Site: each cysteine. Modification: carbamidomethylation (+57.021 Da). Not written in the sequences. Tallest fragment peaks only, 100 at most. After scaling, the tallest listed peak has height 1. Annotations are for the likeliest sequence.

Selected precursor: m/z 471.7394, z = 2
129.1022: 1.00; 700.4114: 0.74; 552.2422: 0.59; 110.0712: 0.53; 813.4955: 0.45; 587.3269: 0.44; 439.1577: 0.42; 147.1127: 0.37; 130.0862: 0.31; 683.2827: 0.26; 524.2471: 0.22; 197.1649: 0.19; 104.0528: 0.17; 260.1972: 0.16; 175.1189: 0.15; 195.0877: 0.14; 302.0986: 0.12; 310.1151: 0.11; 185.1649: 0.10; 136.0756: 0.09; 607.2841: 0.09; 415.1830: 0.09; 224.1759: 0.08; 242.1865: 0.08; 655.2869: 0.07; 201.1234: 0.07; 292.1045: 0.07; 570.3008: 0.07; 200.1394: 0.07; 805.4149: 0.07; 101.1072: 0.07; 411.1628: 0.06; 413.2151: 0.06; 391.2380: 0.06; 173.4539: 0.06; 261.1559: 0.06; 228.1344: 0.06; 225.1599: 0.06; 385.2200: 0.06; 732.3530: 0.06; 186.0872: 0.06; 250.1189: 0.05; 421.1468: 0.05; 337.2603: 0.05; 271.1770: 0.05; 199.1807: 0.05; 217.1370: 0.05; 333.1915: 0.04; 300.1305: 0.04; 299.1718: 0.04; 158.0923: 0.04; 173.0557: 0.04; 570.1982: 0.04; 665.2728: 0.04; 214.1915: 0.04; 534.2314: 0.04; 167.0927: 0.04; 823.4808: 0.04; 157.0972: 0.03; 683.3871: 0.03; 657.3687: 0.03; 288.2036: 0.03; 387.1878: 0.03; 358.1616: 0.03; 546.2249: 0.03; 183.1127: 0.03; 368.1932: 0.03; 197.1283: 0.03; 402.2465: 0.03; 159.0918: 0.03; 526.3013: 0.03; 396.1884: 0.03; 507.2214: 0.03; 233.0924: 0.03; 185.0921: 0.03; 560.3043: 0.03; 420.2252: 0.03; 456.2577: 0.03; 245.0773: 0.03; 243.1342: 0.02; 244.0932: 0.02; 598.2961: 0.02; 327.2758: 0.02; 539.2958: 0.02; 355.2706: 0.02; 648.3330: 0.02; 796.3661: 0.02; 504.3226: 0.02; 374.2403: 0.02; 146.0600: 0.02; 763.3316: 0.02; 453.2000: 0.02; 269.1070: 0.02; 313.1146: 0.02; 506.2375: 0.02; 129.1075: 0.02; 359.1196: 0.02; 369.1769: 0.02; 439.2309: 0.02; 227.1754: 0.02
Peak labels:
| m/z | ion |
|---|---|
| 101.11 | K immonium |
| 104.05 | M immonium |
| 110.07 | H immonium |
| 129.10 | y1-H2O |
| 130.09 | y1-NH3 |
| 147.11 | y1 |
| 167.09 | a2 |
| 195.09 | b2 |
| 260.20 | y2 |
| 292.10 | b3-H2O |
| 302.10 | internal GDE |
| 310.12 | b3 |
| 358.16 | internal DEI |
| 391.24 | y3 |
| 411.16 | a4 |
| 415.18 | internal GDEI |
| 421.15 | b4-H2O |
| 439.16 | b4 |
| 504.32 | y4 |
| 524.25 | a5 |
| 534.23 | b5-H2O |
| 552.24 | b5 |
| 655.29 | a6 |
| 665.27 | b6-H2O |
| 683.28 | b6 |
| 796.37 | b7 |
| 805.41 | y7 |
ID: HGDEIMLK (confident, 99%)
Molecular formula: C40H67N11O13S
Explained intensity: 53%
Source protein: Tetratricopeptide repeat protein (HMPREF0397_0379, D5RAZ4)
Location: 115-122
Likely co-fragmented peptide: KLINANIR/2 at m/z 471.30, with y1 175.12, b2 242.19, y2 288.20, b3 355.27, y3 402.25, y5 587.33, y6 700.41, y7 813.50

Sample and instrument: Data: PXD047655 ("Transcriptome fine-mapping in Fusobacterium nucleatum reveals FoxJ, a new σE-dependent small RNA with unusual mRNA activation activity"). Species of origin: Fusobacterium nucleatum subsp. nucleatum ATCC 23726. Conditions of this sample: strain: ATCC 23726; material: cells; genome: NZ_CP028109.1. Proteolysis was carried out with trypsin. Acquired on Orbitrap Fusion with HCD.